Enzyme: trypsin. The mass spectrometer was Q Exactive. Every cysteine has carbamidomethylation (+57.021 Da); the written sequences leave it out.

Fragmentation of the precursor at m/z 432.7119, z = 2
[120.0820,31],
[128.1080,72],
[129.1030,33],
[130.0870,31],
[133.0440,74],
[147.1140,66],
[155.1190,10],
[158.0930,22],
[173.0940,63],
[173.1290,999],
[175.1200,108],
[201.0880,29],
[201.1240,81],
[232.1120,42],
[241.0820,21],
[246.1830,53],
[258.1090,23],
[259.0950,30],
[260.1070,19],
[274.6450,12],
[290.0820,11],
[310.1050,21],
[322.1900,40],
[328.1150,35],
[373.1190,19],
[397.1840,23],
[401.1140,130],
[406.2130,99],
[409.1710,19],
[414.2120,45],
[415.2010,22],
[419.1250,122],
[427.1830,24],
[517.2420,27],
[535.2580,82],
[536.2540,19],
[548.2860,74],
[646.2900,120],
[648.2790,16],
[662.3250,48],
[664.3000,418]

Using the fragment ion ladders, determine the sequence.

The precursor ion at m/z 432.7119 carries charge 2+, so its neutral mass is 863.409 Da.

The y ions, taken from the C-terminus, build up from water plus a proton (19.018):
y1 147.1140: +128.0962 = K
y2 246.1830: +99.0690 = V
y3 406.2130: +160.0300 = C(+57.02)
y4 535.2580: +129.0450 = E
y5 664.3000: +129.0420 = E
From the end of the y ladder to the whole peptide (MH+): 200.12 = a gap that could be L/I + S, or T + V

What the steps support is [200.12]EECVK; they leave the rest open.

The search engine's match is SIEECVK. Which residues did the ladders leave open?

200.12 Da is SI, whose residues add up to 200.116.
Whole peptide: calculated 863.406 Da, measured 863.409.

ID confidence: firm
Annotated peaks: 129.1030 -> y1-18, 130.0870 -> y1-17, 133.0440 -> imm(C(cam)), 147.1140 -> y1, 173.1290 -> a2, 201.1240 -> b2, 232.1120 -> int. CV-28, 241.0820 -> int. EE-18, 246.1830 -> y2, 259.0950 -> int. EE, 260.1070 -> int. CV, 290.0820 -> int. EC, 401.1140 -> int. EEC-18, 406.2130 -> y3, 419.1250 -> int. EEC, 517.2420 -> y4-18, 535.2580 -> y4, 646.2900 -> y5-18, 664.3000 -> y5